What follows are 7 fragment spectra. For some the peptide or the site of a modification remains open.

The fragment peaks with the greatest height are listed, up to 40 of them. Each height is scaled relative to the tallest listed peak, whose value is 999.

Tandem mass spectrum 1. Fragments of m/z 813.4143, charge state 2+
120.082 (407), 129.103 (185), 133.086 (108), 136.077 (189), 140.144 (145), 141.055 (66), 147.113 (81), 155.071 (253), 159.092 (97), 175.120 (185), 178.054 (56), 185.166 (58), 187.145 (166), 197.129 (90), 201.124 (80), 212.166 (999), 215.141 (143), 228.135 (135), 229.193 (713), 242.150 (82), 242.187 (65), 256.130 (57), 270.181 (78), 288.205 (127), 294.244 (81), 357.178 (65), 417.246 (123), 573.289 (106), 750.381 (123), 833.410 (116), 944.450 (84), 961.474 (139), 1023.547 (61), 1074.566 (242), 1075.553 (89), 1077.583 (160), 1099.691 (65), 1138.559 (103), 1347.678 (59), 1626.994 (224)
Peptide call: LTSSVLQM(ox)AFDELR (fairly confident)
Explained intensity: 29% | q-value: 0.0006 | Measured neutral mass: 1624.814 Da | Residues the ladder does not order: L1-T2, S3-V5, L6-M8, A9-D11
Identified fragments:
y1 175.120
y2 288.205
y3 417.246
y6 750.381
y9 1138.559
b2 215.141
y8-64 961.474
y9-64 1074.566
b2-18 197.129
a2 187.145
imm(F) 120.082

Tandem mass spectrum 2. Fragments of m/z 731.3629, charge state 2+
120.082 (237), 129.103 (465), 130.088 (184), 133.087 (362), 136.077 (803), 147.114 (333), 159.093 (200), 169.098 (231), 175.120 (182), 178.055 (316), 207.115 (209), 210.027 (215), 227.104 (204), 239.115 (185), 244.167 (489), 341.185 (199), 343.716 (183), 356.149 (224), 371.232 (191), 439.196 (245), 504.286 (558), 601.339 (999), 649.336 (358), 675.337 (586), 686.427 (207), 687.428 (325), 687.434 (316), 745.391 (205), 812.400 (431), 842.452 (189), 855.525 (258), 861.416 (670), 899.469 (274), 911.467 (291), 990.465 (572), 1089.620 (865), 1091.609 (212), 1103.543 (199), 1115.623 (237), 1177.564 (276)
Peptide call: IGTSLEWGGTSEPK (fairly confident)
Explained intensity: 28% | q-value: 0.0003 | Measured neutral mass: 1460.711 Da | Residues the ladder does not order: I1-S4, G8-E12
Identified fragments:
y1 147.114
y2 244.167
y7 675.337
y8 861.416
y9 990.465
y10 1103.543
y1-18 129.103
y1-17 130.088
b4-18 341.185
imm(W) 159.093

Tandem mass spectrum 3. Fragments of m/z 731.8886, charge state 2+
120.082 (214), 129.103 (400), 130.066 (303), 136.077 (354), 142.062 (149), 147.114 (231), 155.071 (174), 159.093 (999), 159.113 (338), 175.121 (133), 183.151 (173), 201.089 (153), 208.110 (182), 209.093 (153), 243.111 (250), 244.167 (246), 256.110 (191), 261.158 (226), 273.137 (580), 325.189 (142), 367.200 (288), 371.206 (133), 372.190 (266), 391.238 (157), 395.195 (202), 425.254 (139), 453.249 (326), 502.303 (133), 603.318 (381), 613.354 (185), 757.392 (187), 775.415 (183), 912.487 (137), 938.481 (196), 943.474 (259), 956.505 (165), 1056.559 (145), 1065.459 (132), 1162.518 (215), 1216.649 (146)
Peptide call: QPSVIYSWIQNK (fairly confident)
Explained intensity: 44% | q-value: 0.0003 | Measured neutral mass: 1461.763 Da | Residues the ladder does not order: Q1-I5, S7-W8, I9-Q10
Identified fragments:
y1 147.114
y2 261.158
y4 502.303
y6 775.415
y7 938.481
y1-18 129.103
y3-18 371.206
y3-17 372.190
b2-18 208.110
b2-17 209.093
b4-17 395.195
b7-18 757.392
b8-18 943.474
b9-18 1056.559
imm(Y) 136.077
imm(W) 159.093

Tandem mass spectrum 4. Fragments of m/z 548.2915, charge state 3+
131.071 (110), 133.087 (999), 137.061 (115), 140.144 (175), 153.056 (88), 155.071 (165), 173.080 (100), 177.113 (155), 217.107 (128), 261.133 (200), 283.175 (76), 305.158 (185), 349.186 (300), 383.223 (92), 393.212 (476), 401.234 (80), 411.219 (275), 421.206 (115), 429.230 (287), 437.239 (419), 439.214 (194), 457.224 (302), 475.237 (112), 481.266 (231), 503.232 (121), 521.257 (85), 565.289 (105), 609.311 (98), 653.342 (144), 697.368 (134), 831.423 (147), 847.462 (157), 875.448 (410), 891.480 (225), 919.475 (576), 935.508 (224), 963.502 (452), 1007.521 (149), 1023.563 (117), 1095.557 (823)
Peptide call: no confident match
Measured neutral mass: 1641.853 Da

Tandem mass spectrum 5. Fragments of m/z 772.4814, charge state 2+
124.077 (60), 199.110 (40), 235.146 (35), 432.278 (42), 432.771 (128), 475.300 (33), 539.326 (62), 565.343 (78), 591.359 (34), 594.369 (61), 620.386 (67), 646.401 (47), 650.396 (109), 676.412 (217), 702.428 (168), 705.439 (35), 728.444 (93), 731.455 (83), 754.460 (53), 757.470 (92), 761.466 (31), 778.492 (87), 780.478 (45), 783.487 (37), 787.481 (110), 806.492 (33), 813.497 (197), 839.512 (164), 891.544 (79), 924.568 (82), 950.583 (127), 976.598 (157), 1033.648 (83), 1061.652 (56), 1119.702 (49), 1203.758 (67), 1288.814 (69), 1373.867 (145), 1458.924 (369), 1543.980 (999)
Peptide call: unknown
Measured neutral mass: 1542.948 Da

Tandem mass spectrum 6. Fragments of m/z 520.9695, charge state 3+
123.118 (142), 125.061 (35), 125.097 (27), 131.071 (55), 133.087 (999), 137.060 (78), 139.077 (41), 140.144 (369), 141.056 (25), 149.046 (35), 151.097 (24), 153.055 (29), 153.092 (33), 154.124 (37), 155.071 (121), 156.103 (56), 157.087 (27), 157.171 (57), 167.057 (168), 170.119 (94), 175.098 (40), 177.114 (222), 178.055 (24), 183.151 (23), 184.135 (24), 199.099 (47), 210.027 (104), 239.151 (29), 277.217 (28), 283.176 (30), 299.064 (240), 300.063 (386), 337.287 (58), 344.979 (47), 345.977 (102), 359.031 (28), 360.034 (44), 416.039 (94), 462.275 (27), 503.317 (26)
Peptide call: no peptide assigned
Measured neutral mass: 1559.887 Da

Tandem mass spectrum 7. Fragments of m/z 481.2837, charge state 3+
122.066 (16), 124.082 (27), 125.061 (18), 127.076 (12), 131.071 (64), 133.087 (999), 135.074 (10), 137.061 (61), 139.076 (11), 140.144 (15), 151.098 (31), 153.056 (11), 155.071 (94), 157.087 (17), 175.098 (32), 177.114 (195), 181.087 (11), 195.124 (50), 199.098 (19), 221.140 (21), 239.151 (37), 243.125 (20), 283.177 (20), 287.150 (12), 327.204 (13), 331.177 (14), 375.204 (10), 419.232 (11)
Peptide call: unassigned
Measured neutral mass: 1440.829 Da

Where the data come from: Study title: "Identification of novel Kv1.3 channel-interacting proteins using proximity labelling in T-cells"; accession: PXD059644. The sample under study is from Homo sapiens. Digestion enzyme: trypsin. Run on Q Exactive. Processing: isotope clusters collapsed and converted to charge 1; other peaks left as measured.